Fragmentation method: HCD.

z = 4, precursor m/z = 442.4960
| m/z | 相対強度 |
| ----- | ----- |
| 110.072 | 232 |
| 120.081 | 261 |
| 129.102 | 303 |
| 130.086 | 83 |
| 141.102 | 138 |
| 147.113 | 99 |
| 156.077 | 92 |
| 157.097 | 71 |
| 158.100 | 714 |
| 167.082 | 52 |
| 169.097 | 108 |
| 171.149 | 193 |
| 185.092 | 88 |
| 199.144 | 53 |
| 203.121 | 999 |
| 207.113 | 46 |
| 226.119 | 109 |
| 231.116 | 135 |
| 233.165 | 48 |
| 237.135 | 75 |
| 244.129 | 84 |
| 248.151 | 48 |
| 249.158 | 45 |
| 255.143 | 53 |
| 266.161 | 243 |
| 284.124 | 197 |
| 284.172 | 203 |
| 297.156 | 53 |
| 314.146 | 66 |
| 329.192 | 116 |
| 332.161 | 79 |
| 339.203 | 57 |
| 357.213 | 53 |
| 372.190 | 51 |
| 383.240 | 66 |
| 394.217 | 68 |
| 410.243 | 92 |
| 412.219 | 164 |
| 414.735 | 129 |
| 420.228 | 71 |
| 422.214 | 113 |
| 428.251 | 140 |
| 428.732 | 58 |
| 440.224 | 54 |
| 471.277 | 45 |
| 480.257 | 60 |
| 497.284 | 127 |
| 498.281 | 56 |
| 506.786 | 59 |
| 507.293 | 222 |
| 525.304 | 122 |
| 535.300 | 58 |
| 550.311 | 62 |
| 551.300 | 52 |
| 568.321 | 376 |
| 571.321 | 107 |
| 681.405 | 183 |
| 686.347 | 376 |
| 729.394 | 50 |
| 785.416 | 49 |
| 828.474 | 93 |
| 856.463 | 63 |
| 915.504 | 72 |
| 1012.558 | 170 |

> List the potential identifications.
MVPADKLPSFLANVHK (prob. 0.99)

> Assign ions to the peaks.
- y(1), 147.113
- y(2), 284.172
- y(3), 383.240
- y(4), 497.284
- y(5), 568.321
- y(6), 681.405
- y(7), 828.474
- y(8), 915.504
- y(9), 1012.558
- y(9)++, 506.786
- b(2), 231.116
- y(1)-H2O, 129.102
- y(1)-NH3, 130.086
- y(2)-H2O, 266.161
- y(4)-NH3, 480.257
- a(2), 203.121
- internal PAD, 284.124
- internal PSF, 332.161
- internal DKL, 357.213
- internal PADK, 412.219
- internal ANVH, 422.214
- internal ADKL, 428.251
- internal PADKL, 525.304
- imm(H), 110.072
- imm(F), 120.081

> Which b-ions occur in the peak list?
b2.

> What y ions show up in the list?
y1, y2, y3, y4, y5, y6, y7, y8 and y9.